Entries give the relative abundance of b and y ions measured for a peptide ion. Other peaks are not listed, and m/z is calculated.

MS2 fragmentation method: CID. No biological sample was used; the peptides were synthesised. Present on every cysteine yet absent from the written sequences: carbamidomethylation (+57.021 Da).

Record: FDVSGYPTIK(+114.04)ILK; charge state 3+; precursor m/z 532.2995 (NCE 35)
187.144,1 y(3)(2+)
260.197,5 y(2)
263.103,48 b(2)
308.213,3 y(4)(2+)
362.171,14 b(3)
364.755,4 y(5)(2+)
373.281,8 y(3)
449.203,9 b(4)
463.805,61 y(7)(2+)
506.225,7 b(5)
545.337,5 y(8)(2+)
573.848,16 y(9)(2+)
611.809,2 b(10)(2+)
615.419,20 y(4)
617.364,57 y(10)(2+)
666.898,100 y(11)(2+)
669.288,20 b(6)
724.411,11 y(12)(2+)
724.893,29 b(12)(2+)
728.503,9 y(5)
766.341,1 b(7)
829.551,6 y(6)
867.388,3 b(8)
926.603,20 y(7)
980.472,1 b(9)

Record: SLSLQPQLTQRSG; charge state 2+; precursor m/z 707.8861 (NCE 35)
288.155,12 b(3)
319.172,3 y(3)
401.239,13 b(4)
443.741,3 y(8)(2+)
447.231,4 y(4)
507.770,4 y(9)(2+)
529.298,24 b(5)
548.279,9 y(5)
564.312,5 y(10)(2+)
626.351,7 b(6)
626.854,8 b(11)(2+)
661.363,7 y(6)
664.370,5 y(12)(2+)
670.370,4 b(12)(2+)
867.493,4 b(8)
886.474,100 y(8)
968.541,3 b(9)
1014.533,22 y(9)
1096.600,3 b(10)
1127.617,2 y(10)

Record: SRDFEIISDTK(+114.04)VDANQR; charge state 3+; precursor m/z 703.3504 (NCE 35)
244.140,3 b(2)
303.178,7 y(2)
351.680,2 y(6)(2+)
359.167,5 b(3)
374.685,2 b(6)(2+)
417.220,20 y(3)
431.227,6 b(7)(2+)
472.749,10 y(7)(2+)
474.743,4 b(8)(2+)
488.258,92 y(4)
506.236,6 b(4)
523.273,46 y(8)(2+)
532.256,6 b(9)(2+)
580.786,9 y(9)(2+)
582.780,14 b(10)(2+)
603.284,100 y(5)
624.302,23 y(10)(2+)
635.278,21 b(5)
680.844,41 y(11)(2+)
737.386,5 y(12)(2+)
748.362,51 b(6)
753.383,11 b(12)(2+)
801.908,7 y(13)(2+)
810.897,13 b(13)(2+)
846.415,14 b(14)(2+)
861.446,72 b(7)
875.442,5 y(14)(2+)
903.437,6 b(15)(2+)
932.955,7 y(15)(2+)
944.491,22 y(7)
948.479,25 b(8)
967.466,7 b(16)(2+)
1045.538,8 y(8)
1063.505,28 b(9)
1160.565,6 y(9)
1164.553,13 b(10)
1247.597,10 y(10)

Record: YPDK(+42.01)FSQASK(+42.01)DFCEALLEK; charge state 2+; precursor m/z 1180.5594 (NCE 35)
376.150,3 b(3)
389.239,14 y(3)
502.324,21 y(4)
533.746,1 b(9)(2+)
546.256,16 b(4)
573.361,16 y(5)
647.821,6 y(10)(2+)
676.312,7 b(11)(2+)
691.337,2 y(11)(2+)
693.324,25 b(5)
702.403,12 y(6)
726.856,4 y(12)(2+)
749.846,4 b(12)(2+)
780.356,10 b(6)
790.885,1 y(13)(2+)
829.861,9 b(13)(2+)
834.401,2 y(14)(2+)
862.434,30 y(7)
894.383,6 b(14)(2+)
907.935,2 y(15)(2+)
908.415,21 b(7)
929.901,17 b(15)(2+)
979.452,35 b(8)
986.443,5 b(16)(2+)
992.988,16 y(16)(2+)
1009.502,56 y(8)
1042.985,3 b(17)(2+)
1050.501,8 y(17)(2+)
1066.484,10 b(9)
1099.028,29 y(18)(2+)
1107.507,5 b(18)(2+)
1124.529,66 y(9)
1236.589,21 b(10)
1294.635,36 y(10)
1351.616,42 b(11)
1381.667,100 y(11)
1452.704,71 y(12)
1498.685,15 b(12)
1580.762,18 y(13)
1658.716,3 b(13)
1667.795,69 y(14)
1787.758,7 b(14)
1814.863,27 y(15)
1858.795,6 b(15)
1971.879,10 b(16)
1984.969,4 y(16)

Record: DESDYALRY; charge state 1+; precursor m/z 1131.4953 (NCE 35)
522.303,19 y(4)
681.236,3 b(6)
685.367,100 y(5)
794.320,2 b(7)
800.394,3 y(6)
887.426,39 y(7)
950.421,14 b(8)
1016.468,93 y(8)

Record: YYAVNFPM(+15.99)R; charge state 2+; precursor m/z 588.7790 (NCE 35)
322.154,2 y(2)
327.134,36 b(2)
398.171,36 b(3)
419.207,47 y(3)
425.716,4 y(7)(2+)
497.239,19 b(4)
507.247,5 y(8)(2+)
566.276,36 y(4)
611.282,9 b(5)
680.318,76 y(5)
758.351,14 b(6)
779.387,35 y(6)
850.424,100 y(7)
1002.439,2 b(8)
1013.487,2 y(8)

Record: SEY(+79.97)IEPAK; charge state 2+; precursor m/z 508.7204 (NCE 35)
147.113,2 y(1)
217.082,21 b(2)
218.150,3 y(2)
315.203,50 y(3)
444.245,17 y(4)
460.112,28 b(3)
465.204,7 y(7)(2+)
557.329,24 y(5)
573.196,11 b(4)
702.238,23 b(5)
799.291,2 b(6)
800.359,100 y(6)
870.328,7 b(7)

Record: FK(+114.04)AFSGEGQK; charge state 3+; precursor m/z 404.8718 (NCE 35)
147.113,5 y(1)
231.129,6 b(3)(2+)
259.632,50 y(5)(2+)
275.171,2 y(2)
303.148,98 y(6)(2+)
304.663,53 b(4)(2+)
332.193,100 y(3)
348.179,70 b(5)(2+)
376.690,36 b(6)(2+)
390.214,26 b(2)
412.201,4 y(8)(2+)
441.211,56 b(7)(2+)
461.251,63 b(3)
469.722,5 b(8)(2+)
518.257,100 y(5)
533.270,13 y(9)(2+)
605.289,58 y(6)
608.319,46 b(4)
695.351,37 b(5)
752.357,9 y(7)
823.394,2 y(8)

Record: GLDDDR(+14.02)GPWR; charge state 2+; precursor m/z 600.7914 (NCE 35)
175.119,3 y(1)
286.140,2 b(3)
343.198,93 y(5)(2+)
343.659,9 b(6)(2+)
361.198,2 y(2)
400.712,100 y(6)(2+)
401.167,16 b(4)
458.251,73 y(3)
513.736,1 b(9)(2+)
515.273,37 y(4)
516.194,6 b(5)
572.281,12 y(9)(2+)
685.389,2 y(5)
686.310,6 b(6)
743.332,4 b(7)
840.385,1 b(8)
1026.464,12 b(9)

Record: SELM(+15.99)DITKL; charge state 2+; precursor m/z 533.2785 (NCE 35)
217.082,34 b(2)
260.197,30 y(2)
330.166,9 b(3)
361.245,29 y(3)
425.241,40 y(7)(2+)
467.731,100 b(8)(2+)
474.329,10 y(4)
477.201,21 b(4)
489.762,5 y(8)(2+)
589.356,21 y(5)
592.228,11 b(5)
705.312,47 b(6)
736.391,33 y(6)
806.360,87 b(7)
849.475,76 y(7)
934.455,43 b(8)